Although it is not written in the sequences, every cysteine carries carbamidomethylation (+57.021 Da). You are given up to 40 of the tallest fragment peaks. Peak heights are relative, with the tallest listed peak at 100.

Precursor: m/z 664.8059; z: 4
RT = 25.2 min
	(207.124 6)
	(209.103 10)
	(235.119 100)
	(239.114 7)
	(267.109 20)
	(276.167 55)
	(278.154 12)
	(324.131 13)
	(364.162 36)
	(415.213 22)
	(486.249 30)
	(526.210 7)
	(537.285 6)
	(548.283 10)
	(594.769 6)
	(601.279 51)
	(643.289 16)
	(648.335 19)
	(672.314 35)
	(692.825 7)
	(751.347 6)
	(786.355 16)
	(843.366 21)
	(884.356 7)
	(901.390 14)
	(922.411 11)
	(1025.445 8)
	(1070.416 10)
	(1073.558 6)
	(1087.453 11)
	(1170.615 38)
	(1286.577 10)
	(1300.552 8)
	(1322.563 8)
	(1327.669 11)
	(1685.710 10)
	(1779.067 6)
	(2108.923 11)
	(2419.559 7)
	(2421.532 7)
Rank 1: LAPHEPVSSYHHNVGEDNADAHMK at M+1 - fairly high
Calculated mass: 2654.1932 Da | Share of listed intensity explained: 59% | Backbone bonds with an ion: 10 of 23 | From protein: Secondary thiamine-phosphate synthase enzyme (FUT82_06740, A0A0B7GQJ0) | Location: 70-93 | Residues the ladder does not order: L1-E5, P6-H12, N13-V14, G15-E16, M23-K24
Matched peaks: 209.103 -> AH internal | 235.119 -> y4-NH3(2+) | 239.114 -> HE-CO internal | 267.109 -> HE internal | 278.154 -> y2 | 324.131 -> DAH internal | 364.162 -> PHE internal | 415.213 -> y3 | 486.249 -> y4 | 548.283 -> b5 | 601.279 -> y5 | 672.314 -> y6 | 786.355 -> y7 | 884.356 -> y8-NH3 | 901.390 -> y8 | 1070.416 -> y10-NH3 | 1087.453 -> y10 | 1300.552 -> y12

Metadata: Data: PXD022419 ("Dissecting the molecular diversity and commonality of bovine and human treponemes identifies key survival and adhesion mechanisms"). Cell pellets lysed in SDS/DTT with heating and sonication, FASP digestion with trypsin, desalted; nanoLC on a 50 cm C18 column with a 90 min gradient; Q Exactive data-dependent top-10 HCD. Conditions of this sample: organism: Treponema phagedenis; material: cell pellet. Digestion of the proteins employed trypsin. Measurements were performed with Q Exactive as the instrument.